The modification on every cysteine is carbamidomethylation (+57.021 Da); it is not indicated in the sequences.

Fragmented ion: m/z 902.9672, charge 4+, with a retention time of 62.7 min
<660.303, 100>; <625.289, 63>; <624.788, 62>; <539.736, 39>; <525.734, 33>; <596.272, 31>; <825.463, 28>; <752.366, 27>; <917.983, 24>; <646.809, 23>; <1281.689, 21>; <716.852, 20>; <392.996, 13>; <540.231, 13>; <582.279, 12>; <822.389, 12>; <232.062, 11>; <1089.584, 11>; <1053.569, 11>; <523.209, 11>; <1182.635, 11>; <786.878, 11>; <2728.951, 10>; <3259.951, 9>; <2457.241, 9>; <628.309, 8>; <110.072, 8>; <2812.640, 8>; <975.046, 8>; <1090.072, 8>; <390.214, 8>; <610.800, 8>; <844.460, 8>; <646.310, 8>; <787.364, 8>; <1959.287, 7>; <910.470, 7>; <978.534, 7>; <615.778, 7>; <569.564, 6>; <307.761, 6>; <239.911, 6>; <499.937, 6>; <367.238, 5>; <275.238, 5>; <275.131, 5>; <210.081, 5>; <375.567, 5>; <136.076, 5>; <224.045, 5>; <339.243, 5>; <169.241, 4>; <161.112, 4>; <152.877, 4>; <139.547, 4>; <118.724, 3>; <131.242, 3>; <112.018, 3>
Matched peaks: 390.214 -> y3 | 825.463 -> y7 | 1182.635 -> y10 | 1281.689 -> y11 | 844.460 -> y15++ | 917.983 -> y16++ | 1053.569 -> y19++ | 523.209 -> b4 | 539.736 -> b9++ | 596.272 -> b10++ | 624.788 -> b11++ | 660.303 -> b12++ | 716.852 -> b13++ | 752.366 -> b14++ | 615.778 -> b11-H2O++ | 786.878 -> b15-H2O++ | 822.389 -> b16-H2O++ | 110.072 -> Imm-H | 136.076 -> Imm-Y | 625.289 -> b11++ 13C
Interpretation: M(+15.99)THHHPTGYLGALASALFTAYAVNSRPPLQWGK
Probability correct: 90%
Formula: C165H246N46O44S
Calculated monoisotopic mass: 3607.8147 Da
Error: +6.9 ppm
From protein: ADP-ribosylhydrolase ARH1 (ADPRH, P54922)
Location: 161-193
Species: Homo sapiens
Residues whose order the peaks leave open: M1-H4, H5-Y9, S15-L17, T19-A22, N24-R26, P27-Q30, W31-K33

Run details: The sample under study is from Homo sapiens. The proteins had been digested by trypsin. MS2 fragmentation method: HCD.